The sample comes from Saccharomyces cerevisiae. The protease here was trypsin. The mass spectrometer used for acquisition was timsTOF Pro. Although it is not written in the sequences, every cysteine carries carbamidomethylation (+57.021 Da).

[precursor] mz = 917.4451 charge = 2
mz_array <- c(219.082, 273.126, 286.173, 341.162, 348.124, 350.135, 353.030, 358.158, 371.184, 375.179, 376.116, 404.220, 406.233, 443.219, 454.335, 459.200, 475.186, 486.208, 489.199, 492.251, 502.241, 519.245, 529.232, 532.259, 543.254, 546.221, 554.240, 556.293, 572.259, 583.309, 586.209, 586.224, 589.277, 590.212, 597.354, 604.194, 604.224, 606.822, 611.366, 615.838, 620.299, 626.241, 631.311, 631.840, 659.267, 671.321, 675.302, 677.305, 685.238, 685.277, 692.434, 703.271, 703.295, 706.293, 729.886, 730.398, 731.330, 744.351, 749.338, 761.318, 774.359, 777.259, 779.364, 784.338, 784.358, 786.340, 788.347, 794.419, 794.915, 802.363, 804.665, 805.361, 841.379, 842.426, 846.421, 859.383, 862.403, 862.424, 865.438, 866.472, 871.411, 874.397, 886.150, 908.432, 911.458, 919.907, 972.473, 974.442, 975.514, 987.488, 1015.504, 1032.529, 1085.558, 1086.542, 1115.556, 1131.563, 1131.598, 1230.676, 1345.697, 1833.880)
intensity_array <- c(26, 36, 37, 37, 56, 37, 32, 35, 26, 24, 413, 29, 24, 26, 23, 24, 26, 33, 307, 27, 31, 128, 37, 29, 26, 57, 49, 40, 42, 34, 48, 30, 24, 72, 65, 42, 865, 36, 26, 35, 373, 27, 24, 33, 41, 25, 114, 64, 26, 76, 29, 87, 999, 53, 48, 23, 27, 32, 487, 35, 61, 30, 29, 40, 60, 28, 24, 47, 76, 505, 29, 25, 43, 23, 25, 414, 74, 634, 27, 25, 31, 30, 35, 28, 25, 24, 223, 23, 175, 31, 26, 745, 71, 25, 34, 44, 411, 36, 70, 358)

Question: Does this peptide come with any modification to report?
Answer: None.

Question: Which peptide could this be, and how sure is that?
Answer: DMELDVVGLLETDTQR
Assignment confidence: confident

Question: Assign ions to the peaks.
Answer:
* 219.082 = a2
* 348.124 = a3
* 358.158 = int ELD
* 376.116 = b3
* 404.220 = y3
* 489.199 = b4
* 519.245 = y4
* 586.224 = b5-18
* 604.224 = b5
* 606.822 = y11-18^2
* 615.838 = y11^2
* 620.299 = y5
* 675.302 = a6
* 685.277 = b6-18
* 703.295 = b6
* 729.886 = y13^2
* 731.330 = y6-18
* 749.338 = y6
* 784.358 = b7-18
* 794.419 = y14^2
* 794.915 = y14^2 M+1
* 802.363 = b7
* 841.379 = b8-18
* 859.383 = b8
* 862.424 = y7
* 908.432 = precursor-18^2
* 972.473 = b9
* 975.514 = y8
* 1015.504 = y9-17
* 1032.529 = y9
* 1085.558 = b10
* 1131.598 = y10
* 1230.676 = y11
* 1345.697 = y12
* 1833.880 = precursor

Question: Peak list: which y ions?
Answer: y3, y4, y5, y6, y7, y8, y9, y10, y11, y12, y13 and y14.

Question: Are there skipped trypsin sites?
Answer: No missed sites.

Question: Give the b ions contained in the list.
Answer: b3, b4, b5, b6, b7, b8, b9 and b10.